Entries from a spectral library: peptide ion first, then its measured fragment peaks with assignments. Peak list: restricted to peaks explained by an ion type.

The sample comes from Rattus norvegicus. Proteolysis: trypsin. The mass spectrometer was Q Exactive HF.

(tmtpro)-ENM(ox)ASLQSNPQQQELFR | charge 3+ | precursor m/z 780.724
175.119 11 y1
226.119 8 PQ internal
242.150 4 LQ internal
305.214 3 cleaved tag
322.187 6 y2
354.177 4 PQQ internal
434.257 6 b1
435.272 7 y3
548.300 26 b2
564.314 7 y4
631.338 6 b3-CH4SO
678.308 4 b3-NH3
692.373 12 y5
695.335 49 b3
702.375 6 b4-CH4SO
738.379 3 a4
766.373 23 b4
789.406 12 b5-CH4SO
802.421 3 y6-H2O
803.405 5 y6-NH3
820.432 24 y6
825.410 4 a5
835.394 37 b5-H2O
853.404 37 b5
902.490 4 b6-CH4SO
930.479 3 y7-H2O
931.463 7 y7-NH3
938.494 4 a6
948.486 15 y7
966.488 14 b6
1028.516 11 y8-NH3
1030.549 4 b7-CH4SO
1045.542 100 y8
1094.548 5 b7
1142.559 3 y9-NH3
1159.586 17 y9
1181.579 4 b8
1229.592 4 y10-NH3
1231.624 3 b9-CH4SO
1246.618 31 y10
1295.622 5 b9
1356.666 3 y11-H2O
1357.651 6 y11-NH3
1374.676 12 y11
1487.761 3 y12
How sure: confident

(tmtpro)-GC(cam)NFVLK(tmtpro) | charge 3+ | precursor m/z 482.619
120.081 100 imm. F
305.214 14 cleaved tag
362.236 13 b1
451.320 35 y1
494.272 4 a2
522.266 17 b2
564.404 40 y2
608.315 11 a3
636.310 61 b3
663.473 6 y3
755.383 15 a4
783.378 21 b4
How sure: confident